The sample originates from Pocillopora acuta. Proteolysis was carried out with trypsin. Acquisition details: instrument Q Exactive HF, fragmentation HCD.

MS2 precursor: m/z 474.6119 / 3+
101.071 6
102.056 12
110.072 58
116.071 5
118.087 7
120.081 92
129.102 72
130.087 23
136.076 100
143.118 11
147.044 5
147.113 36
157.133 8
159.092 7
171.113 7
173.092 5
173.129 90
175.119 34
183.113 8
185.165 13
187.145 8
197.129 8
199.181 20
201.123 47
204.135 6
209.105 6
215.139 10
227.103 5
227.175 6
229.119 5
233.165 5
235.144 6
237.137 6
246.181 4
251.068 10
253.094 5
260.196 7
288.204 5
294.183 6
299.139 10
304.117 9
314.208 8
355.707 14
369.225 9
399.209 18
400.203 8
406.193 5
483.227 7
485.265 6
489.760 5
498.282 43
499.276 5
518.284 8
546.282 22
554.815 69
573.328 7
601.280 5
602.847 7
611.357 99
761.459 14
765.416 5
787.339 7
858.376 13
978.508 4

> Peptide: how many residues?
Residues: 12.

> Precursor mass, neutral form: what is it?
It is 1420.814 Da, since (m/z − 1.00728) × 3 gives that value.

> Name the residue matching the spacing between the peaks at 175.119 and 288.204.
Measured gap 113.085 versus residue mass 113.084: a match to leucine or isoleucine (L/I).

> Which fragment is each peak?
ion	m/z
y1 +R	175.119
y2 +L	288.204
y5(2+) +REH	355.707
y9(2+)	554.815
y10(2+) +L	611.357
b2 +SL	201.123
b3 +L	314.208
y8-NH3	978.508
y8-NH3(2+)	489.760
y10-NH3(2+)	602.847
b2-H2O	183.113
a2	173.129
internal LG-CO	143.118
internal LG	171.113
internal LL-CO	199.181
internal LL	227.175
internal LD	229.119
immonium E	102.056
immonium H	110.072

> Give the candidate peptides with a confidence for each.
SLLLGLDREHLR
Confidence: firm

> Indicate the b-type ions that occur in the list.
b2 and b3.

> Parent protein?
ZP domain-containing protein (pdam_00005544, A0A3M6TK79, Pocillopora damicornis), residues 86 to 97 (other genes whose proteins hold it: 3).

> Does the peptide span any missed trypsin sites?
Missed cleavages: 1; C-terminal to R8.